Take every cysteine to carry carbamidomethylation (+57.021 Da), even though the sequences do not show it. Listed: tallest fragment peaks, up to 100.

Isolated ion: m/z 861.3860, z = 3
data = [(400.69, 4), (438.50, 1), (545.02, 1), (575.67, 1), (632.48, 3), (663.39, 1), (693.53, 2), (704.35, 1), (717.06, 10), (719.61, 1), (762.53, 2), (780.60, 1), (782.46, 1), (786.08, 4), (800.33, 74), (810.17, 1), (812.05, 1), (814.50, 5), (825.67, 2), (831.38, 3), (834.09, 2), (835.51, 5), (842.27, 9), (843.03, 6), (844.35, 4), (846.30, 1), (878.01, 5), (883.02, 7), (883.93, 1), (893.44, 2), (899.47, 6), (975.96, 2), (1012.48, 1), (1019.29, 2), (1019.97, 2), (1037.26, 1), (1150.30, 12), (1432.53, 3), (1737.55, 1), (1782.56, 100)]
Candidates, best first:
  CRNPAYCDIPCYLVPASP(ox)CPR (long shot, 35%)
  CRNPAYCDIPCYLVPASPCP(ox)R (long shot, 35%)
Same sequence; the site is what is uncertain.
Assigned peaks (first sequence):
632.48 y5
800.33 y7
400.69 y7++
899.47 y8
1012.48 y9
1432.53 y12
717.06 y12++
831.38 y14++
1150.30 b9
786.08 b12++
842.27 b13++
1782.56 b14
975.96 b16++
883.02 b14-H2O++

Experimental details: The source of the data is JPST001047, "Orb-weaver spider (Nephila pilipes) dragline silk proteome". organism=Nephila pilipes. Experimental condition: material: dragline silk. The proteins had been digested by trypsin. Instrument of acquisition: LTQ Orbitrap. Fragments were measured at unit resolution, so match them within 0.5 m/z.